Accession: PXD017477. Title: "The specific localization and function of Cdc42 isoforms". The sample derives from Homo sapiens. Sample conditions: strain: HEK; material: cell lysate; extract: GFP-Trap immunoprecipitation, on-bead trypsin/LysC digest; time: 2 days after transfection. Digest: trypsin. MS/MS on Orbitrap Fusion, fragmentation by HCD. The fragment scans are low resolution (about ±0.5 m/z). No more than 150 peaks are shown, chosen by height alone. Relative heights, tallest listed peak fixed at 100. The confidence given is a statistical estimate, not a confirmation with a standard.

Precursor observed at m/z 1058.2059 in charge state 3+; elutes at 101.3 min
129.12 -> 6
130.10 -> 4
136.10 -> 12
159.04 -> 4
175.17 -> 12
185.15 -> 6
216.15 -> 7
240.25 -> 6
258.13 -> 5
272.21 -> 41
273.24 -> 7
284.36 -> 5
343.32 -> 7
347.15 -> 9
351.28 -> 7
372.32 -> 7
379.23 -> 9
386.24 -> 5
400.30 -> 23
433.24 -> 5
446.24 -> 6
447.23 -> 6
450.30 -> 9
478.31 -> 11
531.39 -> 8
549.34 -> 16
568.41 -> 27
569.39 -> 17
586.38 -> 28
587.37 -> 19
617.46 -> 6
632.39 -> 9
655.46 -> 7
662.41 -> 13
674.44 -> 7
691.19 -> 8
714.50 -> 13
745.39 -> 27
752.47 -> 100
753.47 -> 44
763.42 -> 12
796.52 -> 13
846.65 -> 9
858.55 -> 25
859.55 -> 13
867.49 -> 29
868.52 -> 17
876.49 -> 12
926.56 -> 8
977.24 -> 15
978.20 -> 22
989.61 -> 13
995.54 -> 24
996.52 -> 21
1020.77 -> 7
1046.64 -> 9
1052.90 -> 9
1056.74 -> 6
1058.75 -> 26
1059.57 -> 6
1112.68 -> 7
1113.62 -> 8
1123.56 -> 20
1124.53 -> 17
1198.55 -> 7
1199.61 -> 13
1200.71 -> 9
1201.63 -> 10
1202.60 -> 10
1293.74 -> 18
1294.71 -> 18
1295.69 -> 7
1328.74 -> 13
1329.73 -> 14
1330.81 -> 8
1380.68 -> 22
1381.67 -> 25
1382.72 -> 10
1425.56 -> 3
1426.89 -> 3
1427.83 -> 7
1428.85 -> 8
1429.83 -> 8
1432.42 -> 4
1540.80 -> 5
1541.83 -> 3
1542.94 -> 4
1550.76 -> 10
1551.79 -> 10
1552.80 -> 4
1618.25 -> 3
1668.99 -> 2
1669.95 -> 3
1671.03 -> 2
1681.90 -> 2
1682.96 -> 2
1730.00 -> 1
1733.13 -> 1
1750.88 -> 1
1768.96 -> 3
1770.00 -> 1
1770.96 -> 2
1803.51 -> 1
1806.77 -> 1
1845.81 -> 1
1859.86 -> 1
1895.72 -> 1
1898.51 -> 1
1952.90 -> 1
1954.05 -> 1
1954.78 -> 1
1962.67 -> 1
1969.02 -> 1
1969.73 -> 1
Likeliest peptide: SGAYVALTLLGSSPSSMGISGLQQDPSPAGAPR (secure)
Elemental formula: C136H222N38O47S | Calculated monoisotopic mass: 3171.5870 Da | Explained intensity: 56% | Bonds covered: 26 of 32 | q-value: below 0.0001 | Measured neutral mass: 3171.596 Da
Identified fragments: immonium Y (136.10), y1 (175.17), b3 (216.15), y2 (272.21), y3 (343.32), a4 (351.28), b4 (379.23), y4 (400.30), a5 (450.30), b5 (478.31), b6-H2O (531.39), b6 (549.34), y6 (568.41), y7 (655.46), b7 (662.41), y14++ (691.19), b8-H2O (745.39), y8 (752.47), y8 isotope (753.47), b8 (763.42), b9-H2O (858.55), b9-H2O isotope (859.55), y9 (867.49), y9 isotope (868.52), b9 (876.49), y20++ (977.24), b10 (989.61), y10 (995.54), y21++ (1020.77), b11 (1046.64), y11 (1123.56), y11 isotope (1124.53), y13 (1293.74), y14 (1380.68), y16 (1550.76), y16 isotope (1551.79), y17 (1681.90), y17 isotope (1682.96), y18 (1768.96), y18 isotope (1770.00)